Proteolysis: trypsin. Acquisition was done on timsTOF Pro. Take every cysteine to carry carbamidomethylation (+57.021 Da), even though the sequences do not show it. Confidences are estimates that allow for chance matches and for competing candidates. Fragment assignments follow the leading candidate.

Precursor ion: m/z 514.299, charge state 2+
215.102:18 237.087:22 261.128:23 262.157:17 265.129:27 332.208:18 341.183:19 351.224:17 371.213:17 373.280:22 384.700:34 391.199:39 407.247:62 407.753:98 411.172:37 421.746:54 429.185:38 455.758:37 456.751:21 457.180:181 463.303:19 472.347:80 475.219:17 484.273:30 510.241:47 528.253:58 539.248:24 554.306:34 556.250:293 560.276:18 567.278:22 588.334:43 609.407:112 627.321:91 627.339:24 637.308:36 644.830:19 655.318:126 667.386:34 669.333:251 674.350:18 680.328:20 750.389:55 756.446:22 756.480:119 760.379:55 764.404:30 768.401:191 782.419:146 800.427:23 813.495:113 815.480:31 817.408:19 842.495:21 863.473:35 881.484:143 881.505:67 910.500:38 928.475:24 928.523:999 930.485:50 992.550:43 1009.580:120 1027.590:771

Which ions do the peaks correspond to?
373.28 is y3 +ILK | 472.35 is y4 +V | 609.41 is y5 +H | 756.48 is y6 +F | 813.50 is y7 +G | 407.25 is y7 2+ | 928.52 is y8 +N[Deamidated] | 215.10 is b2 +VN[Deamidated] | 556.25 is b5 +GFH | 655.32 is b6 +V | 768.40 is b7 +I | 384.70 is b7 2+ | 881.48 is b8 +L | 637.31 is b6-H2O | 750.39 is b7-H2O | 863.47 is b8-H2O | 528.25 is a5 | 627.32 is a6 | 1027.59 is p | 457.18 is internal-N[Deamidated]GFH | 463.30 is internal-HVIL

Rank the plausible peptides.
1) VN[Deamidated]GFHVILK	99%

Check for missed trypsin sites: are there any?
No, none.

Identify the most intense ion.
The peak at m/z 928.523 comes from y8, that is, the last 8 residues (NGFHVILK), charge 1+.

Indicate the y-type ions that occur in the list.
y3, y4, y5, y6, y7 and y8.